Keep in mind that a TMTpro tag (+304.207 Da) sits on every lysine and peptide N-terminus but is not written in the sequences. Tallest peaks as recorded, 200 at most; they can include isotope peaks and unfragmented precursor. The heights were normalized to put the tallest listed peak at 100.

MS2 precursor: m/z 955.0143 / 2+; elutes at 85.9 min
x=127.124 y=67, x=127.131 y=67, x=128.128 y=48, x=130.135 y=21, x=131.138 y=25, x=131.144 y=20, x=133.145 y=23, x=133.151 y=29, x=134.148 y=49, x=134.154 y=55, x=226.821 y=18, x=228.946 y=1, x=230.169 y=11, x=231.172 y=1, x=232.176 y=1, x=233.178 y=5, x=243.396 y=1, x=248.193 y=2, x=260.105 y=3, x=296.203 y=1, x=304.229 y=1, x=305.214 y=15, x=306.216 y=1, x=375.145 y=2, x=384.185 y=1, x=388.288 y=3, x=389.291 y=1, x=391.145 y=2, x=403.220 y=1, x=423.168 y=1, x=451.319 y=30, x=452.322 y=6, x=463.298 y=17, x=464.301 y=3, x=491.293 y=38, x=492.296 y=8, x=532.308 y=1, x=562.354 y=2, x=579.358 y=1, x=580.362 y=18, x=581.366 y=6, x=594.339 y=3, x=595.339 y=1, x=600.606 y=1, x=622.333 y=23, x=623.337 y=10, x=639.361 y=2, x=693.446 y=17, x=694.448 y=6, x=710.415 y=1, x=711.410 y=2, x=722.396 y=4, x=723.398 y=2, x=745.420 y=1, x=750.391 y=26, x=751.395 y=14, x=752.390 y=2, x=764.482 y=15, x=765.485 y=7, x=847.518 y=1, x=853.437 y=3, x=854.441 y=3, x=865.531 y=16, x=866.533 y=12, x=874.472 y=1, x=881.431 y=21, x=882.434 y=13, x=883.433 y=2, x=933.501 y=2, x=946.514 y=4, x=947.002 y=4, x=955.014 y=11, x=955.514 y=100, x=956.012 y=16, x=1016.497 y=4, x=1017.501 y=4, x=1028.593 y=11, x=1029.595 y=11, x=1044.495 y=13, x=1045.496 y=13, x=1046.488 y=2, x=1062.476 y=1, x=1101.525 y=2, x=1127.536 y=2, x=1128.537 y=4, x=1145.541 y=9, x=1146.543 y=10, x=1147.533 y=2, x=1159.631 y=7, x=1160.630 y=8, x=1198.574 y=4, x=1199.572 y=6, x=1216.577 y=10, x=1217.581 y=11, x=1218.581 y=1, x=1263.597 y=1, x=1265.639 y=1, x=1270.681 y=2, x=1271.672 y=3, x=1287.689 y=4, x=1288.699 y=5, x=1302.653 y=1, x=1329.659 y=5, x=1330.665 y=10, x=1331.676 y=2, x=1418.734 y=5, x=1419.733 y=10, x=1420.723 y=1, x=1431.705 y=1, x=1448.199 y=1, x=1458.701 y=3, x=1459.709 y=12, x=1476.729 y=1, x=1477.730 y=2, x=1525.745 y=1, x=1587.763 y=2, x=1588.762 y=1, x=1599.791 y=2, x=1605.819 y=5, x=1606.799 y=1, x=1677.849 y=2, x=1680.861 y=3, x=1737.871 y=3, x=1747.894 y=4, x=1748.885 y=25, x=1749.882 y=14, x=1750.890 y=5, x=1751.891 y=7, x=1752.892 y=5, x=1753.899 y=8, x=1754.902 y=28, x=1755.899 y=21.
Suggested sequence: WMQMYTALEK - 0.99
Molecular formula: C75[13C]14H139N15[15N]4O22S2; Calculated monoisotopic mass: 1908.0135 Da; Precursor error: +0.3 ppm; Matched intensity: 70%; Order taken from the database: none
Identified fragments:
m/z 127.124: tag reporter
m/z 127.131: tag reporter
m/z 128.128: tag reporter
m/z 130.135: tag reporter
m/z 131.138: tag reporter
m/z 131.144: tag reporter
m/z 133.145: tag reporter
m/z 133.151: tag reporter
m/z 134.148: tag reporter
m/z 134.154: tag reporter
m/z 260.105: MQ internal
m/z 305.214: whole tag
m/z 306.216: whole tag iso1
m/z 391.145: MQM internal
m/z 423.168: QMY internal
m/z 451.319: y1
m/z 452.322: y1 iso1
m/z 463.298: a1
m/z 464.301: a1 iso1
m/z 491.293: b1
m/z 492.296: b1 iso1
m/z 562.354: y2-H2O
m/z 580.362: y2
m/z 581.366: y2 iso1
m/z 594.339: a2
m/z 595.339: a2 iso1
m/z 622.333: b2
m/z 623.337: b2 iso1
m/z 693.446: y3
m/z 694.448: y3 iso1
m/z 722.396: a3
m/z 723.398: a3 iso1
m/z 750.391: b3
m/z 751.395: b3 iso1
m/z 764.482: y4
m/z 765.485: y4 iso1
m/z 847.518: y5-H2O
m/z 853.437: a4
m/z 854.441: a4 iso1
m/z 865.531: y5
m/z 866.533: y5 iso1
m/z 881.431: b4
m/z 882.434: b4 iso1
m/z 883.433: b4 iso2
m/z 955.014: precursor++
m/z 1016.497: a5
m/z 1017.501: a5 iso1
m/z 1028.593: y6
m/z 1029.595: y6 iso1
m/z 1044.495: b5
m/z 1045.496: b5 iso1
m/z 1127.536: b6-H2O
m/z 1145.541: b6
m/z 1146.543: b6 iso1
m/z 1159.631: y7
m/z 1160.630: y7 iso1
m/z 1198.574: b7-H2O
m/z 1199.572: b7-H2O iso1
m/z 1216.577: b7
m/z 1217.581: b7 iso1
m/z 1218.581: b7 iso2
m/z 1287.689: y8
m/z 1288.699: y8 iso1
m/z 1329.659: b8
m/z 1418.734: y9
m/z 1458.701: b9

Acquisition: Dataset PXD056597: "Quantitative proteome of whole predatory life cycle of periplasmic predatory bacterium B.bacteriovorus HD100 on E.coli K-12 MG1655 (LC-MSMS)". The sample was sourced from Bdellovibrio bacteriovorus HD100. Experimental condition: strain: HD100 and K-12 MG1655; material: cell pellet; genotype: wild type; medium: Ca/HEPES buffer. The sample was digested using trypsin. The peptides were measured on Orbitrap Fusion Lumos.